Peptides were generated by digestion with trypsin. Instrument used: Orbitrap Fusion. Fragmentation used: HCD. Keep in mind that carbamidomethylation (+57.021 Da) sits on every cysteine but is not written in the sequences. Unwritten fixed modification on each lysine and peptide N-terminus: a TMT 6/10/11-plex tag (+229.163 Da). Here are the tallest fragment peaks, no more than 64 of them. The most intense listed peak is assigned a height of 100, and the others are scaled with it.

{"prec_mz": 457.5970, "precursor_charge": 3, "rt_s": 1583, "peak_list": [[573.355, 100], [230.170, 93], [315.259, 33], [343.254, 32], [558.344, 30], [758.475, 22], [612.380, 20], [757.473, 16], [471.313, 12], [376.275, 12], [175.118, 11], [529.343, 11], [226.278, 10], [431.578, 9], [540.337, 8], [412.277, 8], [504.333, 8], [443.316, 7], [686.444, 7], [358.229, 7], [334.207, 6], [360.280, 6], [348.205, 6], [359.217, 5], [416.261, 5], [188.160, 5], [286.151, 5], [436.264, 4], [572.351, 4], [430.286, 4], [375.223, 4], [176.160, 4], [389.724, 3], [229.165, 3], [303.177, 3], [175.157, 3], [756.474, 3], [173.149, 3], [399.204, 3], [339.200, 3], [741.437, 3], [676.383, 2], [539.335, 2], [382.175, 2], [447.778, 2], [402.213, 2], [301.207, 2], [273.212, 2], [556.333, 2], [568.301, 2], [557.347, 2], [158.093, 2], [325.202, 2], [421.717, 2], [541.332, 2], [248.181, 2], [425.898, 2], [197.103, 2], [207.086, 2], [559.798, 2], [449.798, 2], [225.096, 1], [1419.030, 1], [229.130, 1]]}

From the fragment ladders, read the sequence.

Since the precursor at m/z 457.5970 has charge 3+, its neutral mass is 1369.769 Da.

With water plus a proton (19.018) as the starting point, the y ladder from the C-terminus reads:
y1 175.118: +156.100 = R
y2 303.177: +128.059 = Q
y3 416.261: +113.084 = L/I
y4 529.343: +113.082 = L/I
y5 676.383: +147.040 = M(+15.99)
Last y -> MH+ (whole peptide): 694.39 = an open gap

Reading the b ions from the N-terminus, with a proton (1.007) as the start:
b1 301.207: +300.200 = A with the terminal +229.16
b2 358.229: +57.022 = G
b3 471.313: +113.084 = L/I
b4 558.344: +87.031 = S

Given the precursor mass, the b ion at 558.344 and the y ion at 676.383 break bonds that are 137.06 apart: H

The peptide in the match is AGLSHM(+15.99)LIQR, at 1369.770 Da by calculation. The steps do not tell L from I, so the letters chosen there are not shown by the ladders.

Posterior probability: 99%
Peak annotations: 158.093 y(1)-NH3 | 175.118 y(1) | 230.170 intact tag | 273.212 a(1) | 286.151 y(2)-NH3 | 301.207 b(1) | 303.177 y(2) | 339.200 b(5)-H2O++ | 348.205 b(5)++ | 358.229 b(2) | 416.261 y(3) | 436.264 prec-CH4SO+++ | 443.316 a(3) | 471.313 b(3) | 529.343 y(4) | 540.337 b(4)-H2O | 558.344 b(4) | 612.380 y(5)-CH4SO | 676.383 y(5)